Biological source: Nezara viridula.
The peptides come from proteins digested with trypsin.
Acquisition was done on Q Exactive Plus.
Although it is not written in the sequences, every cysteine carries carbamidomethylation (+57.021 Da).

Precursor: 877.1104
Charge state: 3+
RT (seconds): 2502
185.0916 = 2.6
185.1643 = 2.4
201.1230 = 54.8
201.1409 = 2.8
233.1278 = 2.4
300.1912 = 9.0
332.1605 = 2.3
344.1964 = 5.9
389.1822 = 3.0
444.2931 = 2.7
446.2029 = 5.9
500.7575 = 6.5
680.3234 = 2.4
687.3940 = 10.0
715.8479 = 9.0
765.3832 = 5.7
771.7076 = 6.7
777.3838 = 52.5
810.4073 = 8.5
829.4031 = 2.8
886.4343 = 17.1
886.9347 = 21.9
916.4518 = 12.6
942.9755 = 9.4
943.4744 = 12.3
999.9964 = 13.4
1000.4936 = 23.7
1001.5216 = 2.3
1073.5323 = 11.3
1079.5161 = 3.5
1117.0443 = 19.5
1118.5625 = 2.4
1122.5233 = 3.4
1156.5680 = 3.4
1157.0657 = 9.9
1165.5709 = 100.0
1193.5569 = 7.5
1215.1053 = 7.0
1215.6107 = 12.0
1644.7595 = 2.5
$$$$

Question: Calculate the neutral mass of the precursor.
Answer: It comes to 2628.309 Da, via (m/z − 1.00728) × 3.

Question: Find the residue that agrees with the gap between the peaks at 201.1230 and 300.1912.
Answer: Delta = 99.0682; match: valine (V) (residue mass 99.0684).

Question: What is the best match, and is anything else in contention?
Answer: SIVPSFNINQVATEEPTDEGGLRR
Posterior probability: 99%

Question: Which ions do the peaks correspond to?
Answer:
internal PS	185.0916
b2	201.1230
b3	300.1912
internal PSF	332.1605
y6 2+	344.1964
internal PSFN	446.2029
y9 2+	500.7575
y12 2+	680.3234
y6	687.3940
y13 2+	715.8479
y14 2+	765.3832
y21 3+	777.3838
y22 3+	810.4073
y15 2+	829.4031
y16 2+	886.4343
y16 2+ M+1	886.9347
y17 2+	942.9755
y17 2+ M+1	943.4744
y18 2+	999.9964
y18 2+ M+1	1000.4936
y19 2+	1073.5323
y20 2+	1117.0443
y21-H2O 2+	1156.5680
y21-NH3 2+	1157.0657
y21 2+	1165.5709
y22 2+	1215.1053
y22 2+ M+1	1215.6107